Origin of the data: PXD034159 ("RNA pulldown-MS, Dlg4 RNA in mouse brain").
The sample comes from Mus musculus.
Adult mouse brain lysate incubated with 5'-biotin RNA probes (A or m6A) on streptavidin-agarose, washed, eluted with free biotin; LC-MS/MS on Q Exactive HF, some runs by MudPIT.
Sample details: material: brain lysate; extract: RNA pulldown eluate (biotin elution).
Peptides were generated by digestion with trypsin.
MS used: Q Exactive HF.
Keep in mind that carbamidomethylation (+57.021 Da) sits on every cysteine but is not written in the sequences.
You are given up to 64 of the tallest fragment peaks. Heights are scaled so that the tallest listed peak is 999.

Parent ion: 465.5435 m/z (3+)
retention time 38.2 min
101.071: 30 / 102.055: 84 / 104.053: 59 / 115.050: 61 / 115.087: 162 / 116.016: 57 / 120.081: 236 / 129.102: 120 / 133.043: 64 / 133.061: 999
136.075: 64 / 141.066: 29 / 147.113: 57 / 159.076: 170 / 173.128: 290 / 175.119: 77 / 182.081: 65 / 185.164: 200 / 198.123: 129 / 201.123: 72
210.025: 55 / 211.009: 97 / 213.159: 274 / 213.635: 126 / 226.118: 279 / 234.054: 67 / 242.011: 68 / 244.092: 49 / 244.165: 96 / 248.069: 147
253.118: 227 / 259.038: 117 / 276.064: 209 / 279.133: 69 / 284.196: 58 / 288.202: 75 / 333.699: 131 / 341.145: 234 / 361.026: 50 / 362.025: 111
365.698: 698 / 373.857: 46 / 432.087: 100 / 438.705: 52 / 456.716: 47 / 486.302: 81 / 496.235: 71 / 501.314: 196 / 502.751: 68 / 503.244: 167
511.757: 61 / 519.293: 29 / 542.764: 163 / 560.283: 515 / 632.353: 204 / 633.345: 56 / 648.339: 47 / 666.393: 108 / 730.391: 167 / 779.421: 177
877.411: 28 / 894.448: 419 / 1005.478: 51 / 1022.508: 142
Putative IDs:
#1 DCPQDFMTRPK [confident]
Matched intensity: 36%
Cleavages seen: 8 of 10
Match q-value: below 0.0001
Observed mass: 1393.609 Da
Fragment ions: {"101.071": "imm. Q", "104.053": "imm. M", "120.081": "imm. F", "129.102": "y1-H2O", "133.043": "imm. C(cam)", "147.113": "y1", "244.165": "y2", "248.069": "a2", "276.064": "b2", "341.145": "internal PQD", "373.857": "y9^3", "501.314": "y4", "502.751": "y8-H2O^2", "503.244": "y8-NH3^2", "511.757": "y8^2", "560.283": "y9^2", "632.353": "y5", "779.421": "y6", "894.448": "y7", "1005.478": "y8-NH3", "1022.508": "y8"}